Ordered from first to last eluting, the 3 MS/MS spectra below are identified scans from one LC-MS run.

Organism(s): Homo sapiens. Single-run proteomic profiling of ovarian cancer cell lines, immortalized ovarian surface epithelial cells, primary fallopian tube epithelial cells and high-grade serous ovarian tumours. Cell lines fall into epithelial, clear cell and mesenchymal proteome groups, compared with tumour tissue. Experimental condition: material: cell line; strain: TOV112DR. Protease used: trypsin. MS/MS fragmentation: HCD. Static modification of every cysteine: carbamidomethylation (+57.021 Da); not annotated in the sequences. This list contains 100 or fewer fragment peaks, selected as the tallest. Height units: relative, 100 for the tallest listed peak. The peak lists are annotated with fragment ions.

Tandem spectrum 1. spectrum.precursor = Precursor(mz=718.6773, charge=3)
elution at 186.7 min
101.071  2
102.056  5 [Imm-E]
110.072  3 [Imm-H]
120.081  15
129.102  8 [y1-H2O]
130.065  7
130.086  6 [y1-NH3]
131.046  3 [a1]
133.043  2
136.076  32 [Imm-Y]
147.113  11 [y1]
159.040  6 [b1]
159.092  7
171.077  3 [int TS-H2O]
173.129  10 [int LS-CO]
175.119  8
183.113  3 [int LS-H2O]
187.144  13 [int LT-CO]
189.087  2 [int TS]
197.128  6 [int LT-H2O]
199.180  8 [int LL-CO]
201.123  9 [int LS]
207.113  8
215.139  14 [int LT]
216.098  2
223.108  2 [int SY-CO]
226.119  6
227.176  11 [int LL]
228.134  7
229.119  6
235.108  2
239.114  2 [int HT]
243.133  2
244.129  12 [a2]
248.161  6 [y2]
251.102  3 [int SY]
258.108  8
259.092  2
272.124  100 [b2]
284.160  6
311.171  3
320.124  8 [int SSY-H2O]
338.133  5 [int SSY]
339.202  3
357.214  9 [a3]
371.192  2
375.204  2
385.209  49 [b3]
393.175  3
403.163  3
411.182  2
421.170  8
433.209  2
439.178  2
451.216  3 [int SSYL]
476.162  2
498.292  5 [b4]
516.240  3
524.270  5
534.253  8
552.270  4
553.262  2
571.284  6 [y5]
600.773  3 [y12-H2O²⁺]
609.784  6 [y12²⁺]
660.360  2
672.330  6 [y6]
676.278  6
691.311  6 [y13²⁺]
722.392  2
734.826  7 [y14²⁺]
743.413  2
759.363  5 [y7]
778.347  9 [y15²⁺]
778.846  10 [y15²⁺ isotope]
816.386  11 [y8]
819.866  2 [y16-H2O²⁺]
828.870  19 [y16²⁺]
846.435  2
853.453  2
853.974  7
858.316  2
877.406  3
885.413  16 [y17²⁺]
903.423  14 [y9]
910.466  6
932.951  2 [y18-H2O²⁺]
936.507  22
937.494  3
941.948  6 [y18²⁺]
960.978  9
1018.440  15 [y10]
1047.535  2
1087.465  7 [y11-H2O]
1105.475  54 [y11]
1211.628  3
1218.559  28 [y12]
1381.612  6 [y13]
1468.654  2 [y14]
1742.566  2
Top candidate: [Carbamyl]-DLLLTSSYLSDSGSTGEHTK
Posterior probability: 0.99
Error: -1.1 ppm
Intensity explained: 73%
Taxon: Homo sapiens
Precursor neutral mass: 2153.010 Da

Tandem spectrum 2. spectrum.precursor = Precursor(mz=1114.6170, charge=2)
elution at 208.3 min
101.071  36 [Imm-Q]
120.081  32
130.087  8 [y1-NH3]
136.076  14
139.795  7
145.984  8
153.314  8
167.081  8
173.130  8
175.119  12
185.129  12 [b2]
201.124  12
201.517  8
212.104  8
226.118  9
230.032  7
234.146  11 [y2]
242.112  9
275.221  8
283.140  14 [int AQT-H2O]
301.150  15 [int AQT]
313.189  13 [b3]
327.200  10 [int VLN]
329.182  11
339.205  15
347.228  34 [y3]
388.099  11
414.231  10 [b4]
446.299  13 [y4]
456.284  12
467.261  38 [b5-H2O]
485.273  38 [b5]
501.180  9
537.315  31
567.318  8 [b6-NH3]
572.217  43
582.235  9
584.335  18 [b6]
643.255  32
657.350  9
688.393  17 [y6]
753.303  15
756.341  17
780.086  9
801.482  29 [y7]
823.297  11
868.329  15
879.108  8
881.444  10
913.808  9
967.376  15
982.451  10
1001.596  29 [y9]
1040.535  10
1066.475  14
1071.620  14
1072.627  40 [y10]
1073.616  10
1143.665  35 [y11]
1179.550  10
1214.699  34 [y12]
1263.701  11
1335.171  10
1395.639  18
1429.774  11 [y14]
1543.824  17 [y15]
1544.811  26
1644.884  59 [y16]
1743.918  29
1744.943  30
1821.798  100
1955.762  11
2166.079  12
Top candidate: LAQTAVTNNTAAATVLNQVLSK
Posterior probability: 0.99
Error: +1.0 ppm
Intensity explained: 42%
Taxon: Homo sapiens
Precursor neutral mass: 2227.219 Da

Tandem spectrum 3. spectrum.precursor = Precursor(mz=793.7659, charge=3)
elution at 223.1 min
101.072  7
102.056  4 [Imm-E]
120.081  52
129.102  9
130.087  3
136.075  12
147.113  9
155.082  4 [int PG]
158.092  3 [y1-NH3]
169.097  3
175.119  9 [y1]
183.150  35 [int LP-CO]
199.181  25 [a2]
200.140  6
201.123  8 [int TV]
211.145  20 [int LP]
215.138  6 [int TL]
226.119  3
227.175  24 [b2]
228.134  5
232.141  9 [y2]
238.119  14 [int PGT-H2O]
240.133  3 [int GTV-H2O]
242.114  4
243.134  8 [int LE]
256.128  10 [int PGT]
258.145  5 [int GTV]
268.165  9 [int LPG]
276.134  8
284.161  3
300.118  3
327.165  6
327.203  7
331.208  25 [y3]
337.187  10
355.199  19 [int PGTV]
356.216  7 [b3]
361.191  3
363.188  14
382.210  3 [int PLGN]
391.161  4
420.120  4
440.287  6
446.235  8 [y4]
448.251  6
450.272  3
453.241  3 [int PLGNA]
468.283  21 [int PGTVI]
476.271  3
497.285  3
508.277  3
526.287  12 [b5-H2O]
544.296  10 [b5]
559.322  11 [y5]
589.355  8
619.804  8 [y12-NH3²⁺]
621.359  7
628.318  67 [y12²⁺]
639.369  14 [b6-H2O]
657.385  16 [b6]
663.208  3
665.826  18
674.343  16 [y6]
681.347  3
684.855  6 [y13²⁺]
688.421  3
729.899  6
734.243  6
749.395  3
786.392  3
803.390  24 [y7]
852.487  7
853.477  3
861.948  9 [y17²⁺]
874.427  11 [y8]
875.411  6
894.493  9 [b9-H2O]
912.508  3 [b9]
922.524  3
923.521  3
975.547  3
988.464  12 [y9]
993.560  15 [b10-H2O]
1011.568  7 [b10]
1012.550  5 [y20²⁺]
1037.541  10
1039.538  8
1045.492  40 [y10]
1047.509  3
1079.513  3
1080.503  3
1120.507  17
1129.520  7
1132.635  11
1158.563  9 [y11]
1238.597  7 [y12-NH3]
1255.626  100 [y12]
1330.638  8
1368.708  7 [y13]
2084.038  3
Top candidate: ILESTLPGTVIPLGNAEDLDVGR
Posterior probability: 0.99
Error: +2.8 ppm
Intensity explained: 66%
Taxon: Homo sapiens
Precursor neutral mass: 2378.276 Da